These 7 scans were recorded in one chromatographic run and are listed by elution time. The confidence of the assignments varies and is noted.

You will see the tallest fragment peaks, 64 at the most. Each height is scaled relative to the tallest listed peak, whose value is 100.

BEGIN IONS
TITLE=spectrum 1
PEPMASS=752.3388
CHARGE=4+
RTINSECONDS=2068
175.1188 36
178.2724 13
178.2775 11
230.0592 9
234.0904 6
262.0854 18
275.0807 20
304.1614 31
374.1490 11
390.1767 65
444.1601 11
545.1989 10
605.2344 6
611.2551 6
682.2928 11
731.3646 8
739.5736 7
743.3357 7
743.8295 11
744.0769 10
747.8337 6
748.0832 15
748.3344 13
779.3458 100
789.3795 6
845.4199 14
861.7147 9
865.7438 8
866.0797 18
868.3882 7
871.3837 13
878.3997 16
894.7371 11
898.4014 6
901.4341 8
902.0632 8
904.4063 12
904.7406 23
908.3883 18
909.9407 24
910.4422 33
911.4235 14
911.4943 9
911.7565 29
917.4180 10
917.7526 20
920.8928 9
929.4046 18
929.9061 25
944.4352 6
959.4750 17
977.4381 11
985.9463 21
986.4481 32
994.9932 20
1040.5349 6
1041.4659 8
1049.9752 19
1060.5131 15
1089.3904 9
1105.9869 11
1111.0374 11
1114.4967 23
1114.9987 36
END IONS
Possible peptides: {"C(cam)NVC(cam)DHTMAVEIDRGVIQEPARC(triox)ER": 0.85, "something else": 0.15}
Formula: C118H196N40O44S4
Species: Saccharomyces cerevisiae
Peak annotations: 175.1188 [y1], 275.0807 [b2], 304.1614 [y2], 374.1490 [b3], 390.1767 [y6^2], 444.1601 [b7^2], 545.1989 [b9^2], 605.2344 [internal PARC(triox)E], 611.2551 [y4], 682.2928 [y5], 731.3646 [y12^2], 743.3357 [b19^3], 747.8337 [precursor-H2O^4], 748.0832 [precursor-NH3^4], 748.3344 [precursor-NH3^4 iso1], 779.3458 [y6], 845.4199 [y14^2], 878.3997 [y22^3], 901.4341 [y15-NH3^2], 908.3883 [y7], 909.9407 [y15^2], 910.4422 [y15^2 iso1], 911.4235 [y23^3], 911.7565 [y23^3 iso1], 920.8928 [b16-NH3^2], 929.4046 [b16^2], 929.9061 [b16^2 iso1], 959.4750 [y16^2], 977.4381 [b17-NH3^2], 985.9463 [b17^2], 986.4481 [b17^2 iso1], 994.9932 [y17^2], 1041.4659 [b18-NH3^2], 1049.9752 [b18^2], 1060.5131 [y18^2], 1089.3904 [b9], 1105.9869 [b19-NH3^2], 1111.0374 [y19^2], 1114.4967 [b19^2], 1114.9987 [b19^2 iso1]

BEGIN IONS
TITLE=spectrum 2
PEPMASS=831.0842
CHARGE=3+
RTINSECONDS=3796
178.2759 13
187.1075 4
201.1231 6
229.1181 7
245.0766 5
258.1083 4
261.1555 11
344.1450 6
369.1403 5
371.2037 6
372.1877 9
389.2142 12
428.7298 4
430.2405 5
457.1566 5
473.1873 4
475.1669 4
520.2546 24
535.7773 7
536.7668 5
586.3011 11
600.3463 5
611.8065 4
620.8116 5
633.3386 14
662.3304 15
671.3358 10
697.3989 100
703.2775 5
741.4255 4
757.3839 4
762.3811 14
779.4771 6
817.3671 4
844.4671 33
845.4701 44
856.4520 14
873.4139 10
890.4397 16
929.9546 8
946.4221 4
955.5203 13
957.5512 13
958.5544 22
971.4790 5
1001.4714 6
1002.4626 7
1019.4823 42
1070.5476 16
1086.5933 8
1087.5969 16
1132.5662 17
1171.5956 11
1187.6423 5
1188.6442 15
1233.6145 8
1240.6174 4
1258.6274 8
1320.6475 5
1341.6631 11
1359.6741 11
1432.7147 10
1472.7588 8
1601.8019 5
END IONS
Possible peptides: {"VSDK(ac)RLDVDTSTIEQELMQNK": 0.60, "(ac)-VSDKRLDVDTSTIEQELMQNK": 0.25}
Same sequence; the site is what is uncertain.
Species: Saccharomyces cerevisiae
Peak annotations for the first candidate: 187.1075 [b2], 201.1231 [internal LD-CO], 229.1181 [internal LD], 258.1083 [internal EQ], 261.1555 [y2], 371.2037 [y3-H2O], 372.1877 [y3-NH3], 389.2142 [y3], 428.7298 [b7^2], 520.2546 [y4], 535.7773 [b9^2], 586.3011 [b10^2], 620.8116 [b11-H2O^2], 633.3386 [y5], 671.3358 [b12-H2O^2], 741.4255 [b6], 762.3811 [y6], 856.4520 [b7], 873.4139 [y7-NH3], 890.4397 [y7], 929.9546 [b16^2], 955.5203 [b8], 1001.4714 [y8-H2O], 1002.4626 [y8-NH3], 1019.4823 [y8], 1070.5476 [b9], 1132.5662 [y9], 1171.5956 [b10], 1233.6145 [y10], 1240.6174 [b11-H2O], 1258.6274 [b11], 1320.6475 [y11], 1341.6631 [b12-H2O], 1359.6741 [b12], 1472.7588 [b13], 1601.8019 [b14]

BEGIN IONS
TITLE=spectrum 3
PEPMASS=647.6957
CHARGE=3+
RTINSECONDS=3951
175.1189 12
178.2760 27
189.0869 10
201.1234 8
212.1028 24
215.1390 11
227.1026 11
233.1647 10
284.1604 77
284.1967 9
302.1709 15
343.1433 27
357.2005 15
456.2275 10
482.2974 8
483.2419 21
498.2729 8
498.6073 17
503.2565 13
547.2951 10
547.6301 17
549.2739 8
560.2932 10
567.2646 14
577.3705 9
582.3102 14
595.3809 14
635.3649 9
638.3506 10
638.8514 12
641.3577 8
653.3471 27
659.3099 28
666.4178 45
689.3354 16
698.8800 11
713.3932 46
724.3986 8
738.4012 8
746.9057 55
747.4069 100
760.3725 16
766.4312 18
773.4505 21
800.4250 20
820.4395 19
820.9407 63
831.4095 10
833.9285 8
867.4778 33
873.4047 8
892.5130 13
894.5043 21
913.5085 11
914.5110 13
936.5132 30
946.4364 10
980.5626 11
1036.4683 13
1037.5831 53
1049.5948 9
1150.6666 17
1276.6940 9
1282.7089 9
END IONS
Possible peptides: {"ITESLAK(ac)LELSPIAQER at M+1": 0.90}
Formula: C85H146N22O29
Species: Saccharomyces cerevisiae
Peak annotations: 175.1189 [y1], 215.1390 [b2], 357.2005 [y6^2], 503.2565 [y4], 641.3577 [precursor-H2O^3], 713.3932 [y6], 800.4250 [y7], 913.5085 [y8], 914.5110 [y8 iso1]

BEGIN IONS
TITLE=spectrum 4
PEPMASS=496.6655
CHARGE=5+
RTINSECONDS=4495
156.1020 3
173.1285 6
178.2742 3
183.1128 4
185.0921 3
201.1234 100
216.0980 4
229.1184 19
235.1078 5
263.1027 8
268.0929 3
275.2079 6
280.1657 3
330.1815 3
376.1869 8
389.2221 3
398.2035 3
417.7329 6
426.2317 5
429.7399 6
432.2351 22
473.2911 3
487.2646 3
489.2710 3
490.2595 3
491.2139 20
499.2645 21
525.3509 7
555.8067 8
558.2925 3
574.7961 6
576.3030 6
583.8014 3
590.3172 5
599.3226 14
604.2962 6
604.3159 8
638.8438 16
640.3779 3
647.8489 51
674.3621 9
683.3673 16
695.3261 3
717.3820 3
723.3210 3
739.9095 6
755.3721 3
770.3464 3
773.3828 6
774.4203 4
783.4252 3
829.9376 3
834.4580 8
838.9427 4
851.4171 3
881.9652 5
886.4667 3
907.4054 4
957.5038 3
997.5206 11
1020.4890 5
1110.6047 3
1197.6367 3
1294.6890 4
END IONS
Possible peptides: {"DIFDILSQS(-h2o)LAPSIYGHDHIKK": 0.55, "DIFDILS(-h2o)QSLAPSIYGHDHIKK": 0.35}
Same sequence; the site is what is uncertain.
Species: Saccharomyces cerevisiae
Peak annotations for the first candidate: 183.1128 [internal S(-h2o)L], 185.0921 [internal PS], 201.1234 [a2], 216.0980 [internal SQ], 229.1184 [b2], 235.1078 [internal FD-CO], 263.1027 [internal FD], 275.2079 [y2], 376.1869 [b3], 389.2221 [y6^2], 398.2035 [internal LSQS(-h2o)], 417.7329 [y7^2], 432.2351 [y11^3], 489.2710 [internal IFDI], 490.2595 [y8-H2O^2], 491.2139 [b4], 499.2645 [y8^2], 525.3509 [y4], 555.8067 [y9^2], 576.3030 [a5], 590.3172 [y10-H2O^2], 599.3226 [y10^2], 604.2962 [b5], 638.8438 [y11-H2O^2], 640.3779 [y5], 647.8489 [y11^2], 674.3621 [y12-H2O^2], 683.3673 [y12^2], 717.3820 [b6], 739.9095 [y13^2], 774.4203 [y14^2], 829.9376 [y15-NH3^2], 834.4580 [y7], 881.9652 [y16^2], 997.5206 [y8], 1110.6047 [y9], 1197.6367 [y10], 1294.6890 [y11]

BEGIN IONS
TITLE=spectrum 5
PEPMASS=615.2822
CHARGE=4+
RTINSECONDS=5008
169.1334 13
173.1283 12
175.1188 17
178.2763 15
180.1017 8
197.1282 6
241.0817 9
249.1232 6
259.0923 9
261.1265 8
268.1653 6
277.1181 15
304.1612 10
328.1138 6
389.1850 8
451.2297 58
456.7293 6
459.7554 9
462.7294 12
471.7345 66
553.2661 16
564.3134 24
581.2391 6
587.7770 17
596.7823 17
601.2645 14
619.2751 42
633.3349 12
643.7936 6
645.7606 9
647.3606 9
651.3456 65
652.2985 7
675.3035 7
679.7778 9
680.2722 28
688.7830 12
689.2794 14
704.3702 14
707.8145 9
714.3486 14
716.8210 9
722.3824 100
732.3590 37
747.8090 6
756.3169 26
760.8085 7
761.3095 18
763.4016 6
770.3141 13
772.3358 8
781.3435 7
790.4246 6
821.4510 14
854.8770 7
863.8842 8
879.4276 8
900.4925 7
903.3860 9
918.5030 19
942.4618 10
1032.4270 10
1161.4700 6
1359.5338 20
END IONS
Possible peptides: {"LM(ox)QTEIFEEESYPVASLFER, carrying an aluminium ion in place of three protons (+23.958 Da) at an undetermined site": 0.90}
Species: Saccharomyces cerevisiae
Peak annotations: 175.1188 [y1], 197.1282 [b2-CH4SO], 249.1232 [internal FE-CO], 261.1265 [b2], 268.1653 [internal PVA], 277.1181 [internal FE], 304.1612 [y2], 389.1850 [b3], 451.2297 [y3], 459.7554 [y8^2], 564.3134 [y4], 601.2645 [b5-H2O], 619.2751 [b5], 633.3349 [y5-H2O], 651.3456 [y5], 704.3702 [y6-H2O], 714.3486 [b6-H2O], 716.8210 [y12-H2O^2], 722.3824 [y6], 732.3590 [b6], 781.3435 [y13-H2O^2], 821.4510 [y7], 854.8770 [y14-H2O^2], 863.8842 [y14^2], 879.4276 [b7], 900.4925 [y8-H2O], 918.5030 [y8], 1161.4700 [b9], 1359.5338 [b11-H2O]

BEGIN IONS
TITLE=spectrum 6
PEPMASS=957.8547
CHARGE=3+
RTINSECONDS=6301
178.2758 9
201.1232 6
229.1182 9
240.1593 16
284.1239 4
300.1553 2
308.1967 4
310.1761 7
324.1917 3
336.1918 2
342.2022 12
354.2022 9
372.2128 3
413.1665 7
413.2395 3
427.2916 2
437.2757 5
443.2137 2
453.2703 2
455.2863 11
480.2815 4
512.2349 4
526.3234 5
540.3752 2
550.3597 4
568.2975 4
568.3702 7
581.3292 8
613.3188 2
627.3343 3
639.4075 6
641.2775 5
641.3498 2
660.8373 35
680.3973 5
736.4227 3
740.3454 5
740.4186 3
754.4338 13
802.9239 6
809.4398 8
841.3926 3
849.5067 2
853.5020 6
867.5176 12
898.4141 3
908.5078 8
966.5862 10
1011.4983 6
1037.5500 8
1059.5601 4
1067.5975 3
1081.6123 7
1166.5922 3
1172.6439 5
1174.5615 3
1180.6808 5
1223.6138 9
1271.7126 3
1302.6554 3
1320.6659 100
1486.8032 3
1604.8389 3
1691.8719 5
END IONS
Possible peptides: {"EVILLADLVDVSKPGEEVEVTGIYK(ac)N": 0.90}
Formula: C129H211N29O44
Species: Saccharomyces cerevisiae
Peak annotations: 201.1232 [a2], 229.1182 [b2], 284.1239 [internal PGE], 300.1553 [internal LAD], 324.1917 [b3-H2O], 342.2022 [b3], 413.1665 [internal PGEE], 413.2395 [internal LLAD], 427.2916 [a4], 437.2757 [b4-H2O], 443.2137 [internal DLVD], 455.2863 [b4], 512.2349 [internal PGEEV], 540.3752 [a5], 550.3597 [b5-H2O], 568.3702 [b5], 639.4075 [b6], 641.2775 [internal PGEEVE], 736.4227 [b7-H2O], 754.4338 [b7], 849.5067 [b8-H2O], 867.5176 [b8], 966.5862 [b9], 1059.5601 [y19^2], 1081.6123 [b10], 1180.6808 [b11]

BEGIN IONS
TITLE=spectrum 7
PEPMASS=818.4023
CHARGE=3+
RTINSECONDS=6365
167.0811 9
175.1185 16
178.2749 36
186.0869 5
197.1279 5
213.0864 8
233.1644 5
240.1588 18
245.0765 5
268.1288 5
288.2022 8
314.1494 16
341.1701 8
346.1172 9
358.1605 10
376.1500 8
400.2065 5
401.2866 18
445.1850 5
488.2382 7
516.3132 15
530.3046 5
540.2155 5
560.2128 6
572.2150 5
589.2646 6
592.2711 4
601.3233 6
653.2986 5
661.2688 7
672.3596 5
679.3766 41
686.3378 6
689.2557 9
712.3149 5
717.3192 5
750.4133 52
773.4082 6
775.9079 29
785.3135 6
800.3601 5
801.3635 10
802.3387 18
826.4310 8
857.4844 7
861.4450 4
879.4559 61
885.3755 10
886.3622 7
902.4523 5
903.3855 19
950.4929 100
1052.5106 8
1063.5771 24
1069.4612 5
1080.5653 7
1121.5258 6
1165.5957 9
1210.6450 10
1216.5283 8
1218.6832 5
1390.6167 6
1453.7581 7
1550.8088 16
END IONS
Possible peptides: {"RANC(cam)VDEITPSFIAEAYDLLR": 0.90}
Formula: C107H169N29O35S
Species: Saccharomyces cerevisiae
Peak annotations: 175.1185 [y1], 186.0869 [internal AN], 245.0765 [internal DE], 288.2022 [y2], 346.1172 [internal ANC(cam)], 358.1605 [internal DEI], 401.2866 [y3], 445.1850 [internal ANC(cam)V], 516.3132 [y4], 679.3766 [y5], 750.4133 [y6], 861.4450 [y7-H2O], 879.4559 [y7], 950.4929 [y8], 1063.5771 [y9], 1210.6450 [y10]

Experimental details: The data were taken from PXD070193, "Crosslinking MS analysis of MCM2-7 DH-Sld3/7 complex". Sample from Saccharomyces cerevisiae. Conditions of this sample: run type: fraction series; material: purified MCM2-7 double hexamer-Sld3/Sld7 protein complex; treatment: BS3 crosslinking; dose: 5 mM BS3; extract: tryptic peptides, size exclusion enriched crosslinked peptides; fraction: SEC fraction 8. Proteolysis was carried out with trypsin. Instrument = Orbitrap Fusion Lumos.